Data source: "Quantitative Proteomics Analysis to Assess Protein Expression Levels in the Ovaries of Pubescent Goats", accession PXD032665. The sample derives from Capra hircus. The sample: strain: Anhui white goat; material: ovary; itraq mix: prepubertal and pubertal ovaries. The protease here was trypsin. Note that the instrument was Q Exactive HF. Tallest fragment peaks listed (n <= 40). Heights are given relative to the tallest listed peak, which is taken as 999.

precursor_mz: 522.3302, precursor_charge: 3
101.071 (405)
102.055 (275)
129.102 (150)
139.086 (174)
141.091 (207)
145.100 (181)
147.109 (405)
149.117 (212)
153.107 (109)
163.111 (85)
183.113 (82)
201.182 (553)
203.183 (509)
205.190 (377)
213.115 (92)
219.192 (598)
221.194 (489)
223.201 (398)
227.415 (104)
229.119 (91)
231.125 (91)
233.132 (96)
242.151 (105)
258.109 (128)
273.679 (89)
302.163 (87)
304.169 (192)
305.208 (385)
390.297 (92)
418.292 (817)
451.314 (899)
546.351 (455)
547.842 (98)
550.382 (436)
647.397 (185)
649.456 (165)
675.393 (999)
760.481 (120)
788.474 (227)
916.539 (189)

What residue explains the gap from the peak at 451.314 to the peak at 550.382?
The observed gap, 99.068, agrees with the residue mass of valine (V), 99.068.

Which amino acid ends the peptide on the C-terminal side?
The residue is lysine (K).

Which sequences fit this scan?
[+304.2054]-IQEIQVVK[+304.2054] - very high, 99%

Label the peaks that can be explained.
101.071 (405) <imm(Q)>
102.055 (275) <imm(E)>
129.102 (150) <unknown>
139.086 (174) <unknown>
141.091 (207) <unknown>
145.100 (181) <unknown>
147.109 (405) <unknown>
149.117 (212) <unknown>
153.107 (109) <unknown>
163.111 (85) <unknown>
183.113 (82) <unknown>
201.182 (553) <unknown>
203.183 (509) <unknown>
205.190 (377) <unknown>
213.115 (92) <unknown>
219.192 (598) <unknown>
221.194 (489) <unknown>
223.201 (398) <unknown>
227.415 (104) <unknown>
229.119 (91) <unknown>
231.125 (91) <unknown>
233.132 (96) <unknown>
242.151 (105) <unknown>
258.109 (128) <unknown>
273.679 (89) <unknown>
302.163 (87) <unknown>
304.169 (192) <unknown>
305.208 (385) <whole tag>
390.297 (92) <a1>
418.292 (817) <b1>
451.314 (899) <y1>
546.351 (455) <b2>
547.842 (98) <unknown>
550.382 (436) <y2>
647.397 (185) <a3>
649.456 (165) <y3>
675.393 (999) <b3>
760.481 (120) <y4-NH3>
788.474 (227) <b4>
916.539 (189) <b5>

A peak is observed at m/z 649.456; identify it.
The ion observed at m/z 649.456 is y3. It represents the last 3 residues (VVK), charge 1+.

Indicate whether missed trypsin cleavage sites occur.
It has none.